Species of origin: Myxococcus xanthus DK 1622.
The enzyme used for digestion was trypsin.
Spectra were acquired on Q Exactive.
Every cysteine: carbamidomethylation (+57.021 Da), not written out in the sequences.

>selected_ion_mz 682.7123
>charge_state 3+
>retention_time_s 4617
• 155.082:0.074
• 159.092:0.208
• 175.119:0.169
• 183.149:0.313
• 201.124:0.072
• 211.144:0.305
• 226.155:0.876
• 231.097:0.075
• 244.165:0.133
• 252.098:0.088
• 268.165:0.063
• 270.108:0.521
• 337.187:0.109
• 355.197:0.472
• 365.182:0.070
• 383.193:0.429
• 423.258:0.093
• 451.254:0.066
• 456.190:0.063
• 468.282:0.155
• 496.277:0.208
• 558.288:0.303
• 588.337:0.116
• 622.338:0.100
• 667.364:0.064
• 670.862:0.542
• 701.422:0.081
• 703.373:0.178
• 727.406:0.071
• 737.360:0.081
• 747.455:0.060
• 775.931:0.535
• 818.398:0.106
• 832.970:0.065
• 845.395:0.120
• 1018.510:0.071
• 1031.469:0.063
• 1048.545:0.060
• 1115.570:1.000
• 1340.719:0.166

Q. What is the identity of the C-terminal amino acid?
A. Arginine [R].

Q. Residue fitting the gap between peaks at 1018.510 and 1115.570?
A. Measured gap 97.060 versus residue mass 97.053: a match to proline (P).

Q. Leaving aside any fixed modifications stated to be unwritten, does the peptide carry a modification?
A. None to report.

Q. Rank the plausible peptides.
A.
  DGPLIPLPKPSIDTGAGLER 0.99

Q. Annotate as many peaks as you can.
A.
155.08  GP internal
175.12  y1
183.15  PL-CO internal
201.12  SI internal
211.14  PL internal
226.16  PK internal
252.10  b3-H2O
268.17  GPL internal
270.11  b3
355.20  a4
365.18  b4-H2O
383.19  b4
468.28  a5
496.28  b5
558.29  y11²⁺
622.34  y12²⁺
670.86  y13²⁺
703.37  y7
727.41  y14²⁺
775.93  y15²⁺
818.40  y8
1018.51  y10
1115.57  y11
1340.72  y13

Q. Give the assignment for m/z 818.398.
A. The identity of the m/z 818.398 peak is y8: the last 8 residues (DTGAGLER), charge 1+.

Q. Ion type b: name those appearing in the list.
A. b3, b4 and b5.